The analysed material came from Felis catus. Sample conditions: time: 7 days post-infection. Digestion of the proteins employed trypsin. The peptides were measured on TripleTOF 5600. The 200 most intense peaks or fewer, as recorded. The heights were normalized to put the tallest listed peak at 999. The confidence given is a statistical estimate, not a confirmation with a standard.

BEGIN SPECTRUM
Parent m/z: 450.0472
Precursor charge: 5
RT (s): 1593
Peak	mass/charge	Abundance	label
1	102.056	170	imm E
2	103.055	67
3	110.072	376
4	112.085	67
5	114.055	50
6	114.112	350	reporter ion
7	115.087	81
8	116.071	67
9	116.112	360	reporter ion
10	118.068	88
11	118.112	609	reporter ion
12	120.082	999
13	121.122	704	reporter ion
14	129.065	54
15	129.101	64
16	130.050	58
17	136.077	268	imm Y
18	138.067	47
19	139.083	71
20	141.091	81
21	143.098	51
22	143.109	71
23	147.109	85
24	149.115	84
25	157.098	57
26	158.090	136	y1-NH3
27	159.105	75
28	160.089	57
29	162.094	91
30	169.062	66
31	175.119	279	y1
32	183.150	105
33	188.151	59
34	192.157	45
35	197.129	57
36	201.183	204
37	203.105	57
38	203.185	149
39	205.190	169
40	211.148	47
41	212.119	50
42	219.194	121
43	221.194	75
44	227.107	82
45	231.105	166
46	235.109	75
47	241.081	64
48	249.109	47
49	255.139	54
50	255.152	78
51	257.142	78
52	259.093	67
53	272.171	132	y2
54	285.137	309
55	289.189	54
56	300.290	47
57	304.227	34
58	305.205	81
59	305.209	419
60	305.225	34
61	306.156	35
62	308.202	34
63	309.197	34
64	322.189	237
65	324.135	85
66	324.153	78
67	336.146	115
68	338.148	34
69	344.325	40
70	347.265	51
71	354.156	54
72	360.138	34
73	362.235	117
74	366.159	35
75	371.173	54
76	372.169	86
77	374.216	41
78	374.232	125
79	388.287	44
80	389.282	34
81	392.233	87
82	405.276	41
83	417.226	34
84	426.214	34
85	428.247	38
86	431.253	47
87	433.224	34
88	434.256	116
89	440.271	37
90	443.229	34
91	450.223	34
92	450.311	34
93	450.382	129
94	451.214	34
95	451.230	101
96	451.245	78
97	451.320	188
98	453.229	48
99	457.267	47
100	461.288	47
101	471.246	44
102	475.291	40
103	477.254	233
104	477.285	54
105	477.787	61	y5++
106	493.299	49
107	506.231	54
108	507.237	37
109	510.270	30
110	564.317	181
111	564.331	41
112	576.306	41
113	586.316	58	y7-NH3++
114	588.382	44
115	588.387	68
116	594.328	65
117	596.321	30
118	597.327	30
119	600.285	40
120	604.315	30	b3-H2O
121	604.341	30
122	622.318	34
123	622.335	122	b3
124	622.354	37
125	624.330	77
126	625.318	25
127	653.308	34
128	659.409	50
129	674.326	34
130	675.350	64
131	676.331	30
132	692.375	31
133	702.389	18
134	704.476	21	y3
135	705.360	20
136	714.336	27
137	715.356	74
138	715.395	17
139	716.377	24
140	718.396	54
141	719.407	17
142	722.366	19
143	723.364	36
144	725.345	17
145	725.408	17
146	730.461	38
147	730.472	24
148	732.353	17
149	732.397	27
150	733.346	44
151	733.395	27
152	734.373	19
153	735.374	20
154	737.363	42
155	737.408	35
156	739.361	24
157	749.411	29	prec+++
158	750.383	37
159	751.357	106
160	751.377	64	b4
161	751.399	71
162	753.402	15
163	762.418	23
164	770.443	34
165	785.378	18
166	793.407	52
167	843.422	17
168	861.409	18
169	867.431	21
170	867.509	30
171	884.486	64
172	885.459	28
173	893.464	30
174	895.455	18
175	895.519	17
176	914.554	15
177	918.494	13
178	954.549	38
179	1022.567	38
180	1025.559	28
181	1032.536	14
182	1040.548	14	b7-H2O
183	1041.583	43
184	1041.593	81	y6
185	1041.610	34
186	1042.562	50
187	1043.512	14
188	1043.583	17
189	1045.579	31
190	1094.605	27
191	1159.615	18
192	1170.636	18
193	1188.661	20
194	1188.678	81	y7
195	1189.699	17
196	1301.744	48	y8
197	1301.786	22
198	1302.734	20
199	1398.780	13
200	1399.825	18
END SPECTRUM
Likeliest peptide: [+304.2054]-STEEPPLFSSYK[+304.2054]PR (prob. 99%)
Chemical formula: C88[13C]14H160N24[15N]2O30
Calculated monoisotopic mass: 2245.2204 Da
Precursor error: -9.2 ppm
Matched intensity: 24%
Backbone bonds with an ion: 9 of 13
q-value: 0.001
Protein: Amine oxidase (AOC1, A0ABI7XRB1)
Species: Felis catus
Measured neutral mass: 2245.200 Da
Residues the ladder does not order: S1-E3, S10-Y11